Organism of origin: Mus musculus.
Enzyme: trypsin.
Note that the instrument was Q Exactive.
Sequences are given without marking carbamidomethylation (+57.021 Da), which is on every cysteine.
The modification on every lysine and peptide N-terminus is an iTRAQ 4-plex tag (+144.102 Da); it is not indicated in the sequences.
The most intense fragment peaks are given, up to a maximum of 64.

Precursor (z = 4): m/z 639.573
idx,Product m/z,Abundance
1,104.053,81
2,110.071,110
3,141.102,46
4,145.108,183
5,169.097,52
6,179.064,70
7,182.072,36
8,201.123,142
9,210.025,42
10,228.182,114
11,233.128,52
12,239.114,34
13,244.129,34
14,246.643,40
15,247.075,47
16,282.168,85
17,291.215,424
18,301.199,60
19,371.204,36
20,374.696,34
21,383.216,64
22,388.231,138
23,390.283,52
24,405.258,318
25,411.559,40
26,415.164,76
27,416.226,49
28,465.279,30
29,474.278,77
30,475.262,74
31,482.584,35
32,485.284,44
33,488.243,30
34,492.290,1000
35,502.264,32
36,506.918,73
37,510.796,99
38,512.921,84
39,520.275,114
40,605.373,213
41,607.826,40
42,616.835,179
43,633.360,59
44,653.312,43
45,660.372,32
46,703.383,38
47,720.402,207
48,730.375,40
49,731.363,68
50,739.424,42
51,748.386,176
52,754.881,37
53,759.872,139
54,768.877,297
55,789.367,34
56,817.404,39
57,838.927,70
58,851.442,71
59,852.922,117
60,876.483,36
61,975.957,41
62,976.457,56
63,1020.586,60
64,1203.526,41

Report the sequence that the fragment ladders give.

A precursor at m/z 639.573 with charge 4+ means a neutral mass of 2554.263 Da.

y fragments, read from the C-terminus, starting with one water and one proton (19.018):
y1 291.215: +272.197 = K(+144.10)
y2 405.258: +114.043 = N
y3 492.290: +87.032 = S
y4 605.373: +113.083 = L/I
y5 720.402: +115.029 = D
y6 851.442: +131.040 = M
From: last y ion; to: whole peptide (MH+); difference: 1703.83 = a gap that this step does not resolve

b ladder as read from the N-terminus, with a proton (1.007) as the base:
b1 282.168: +281.161 = H with the terminal +144.10
b2 383.216: +101.048 = T
b3 520.275: +137.059 = H
b4 633.360: +113.085 = L/I
b5 748.386: +115.026 = D
b6 1020.586: +272.200 = K(+144.10)

The complement of y 851.442 lies 684.25 from b 1020.586: a gap that this step does not resolve

Sequence with mass gaps: HTHLDK(684.25 Da)MDLSNK. Leu and Ile weigh the same, so both are written L.

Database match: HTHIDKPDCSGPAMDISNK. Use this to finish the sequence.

684.25 Da is PDC(+57.02)SGPA, whose residues add up to 684.254.
Peptide mass: 2554.263 Da (calculated).

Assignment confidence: 0.99
Fragment assignments: 291.22 (y1), 405.26 (y2), 492.29 (y3), 605.37 (y4), 720.40 (y5), 851.44 (y6), 282.17 (b1), 383.22 (b2), 520.28 (b3), 633.36 (b4), 748.39 (b5), 374.70 (b5²⁺), 1020.59 (b6), 510.80 (b6²⁺), 616.84 (b8²⁺), 411.56 (b8³⁺), 768.88 (b11²⁺), 512.92 (b11³⁺), 817.40 (b12²⁺), 852.92 (b13²⁺), 975.96 (b15²⁺), 388.23 (y2-NH3), 474.28 (y3-H2O), 475.26 (y3-NH3), 653.31 (y11-H2O²⁺), 502.26 (b3-H2O), 730.38 (b5-H2O), 607.83 (b8-H2O²⁺), 731.36 (b10-H2O²⁺), 759.87 (b11-H2O²⁺), 141.10 (internal PA-CO), 169.10 (internal PA), 201.12 (internal IS), 239.11 (internal TH), 247.08 (internal MD), 415.16 (internal PAMD), 485.28 (internal DKP), 104.05 (imm M), 110.07 (imm H), 145.11 (whole tag), 976.46 (b15²⁺ M+1)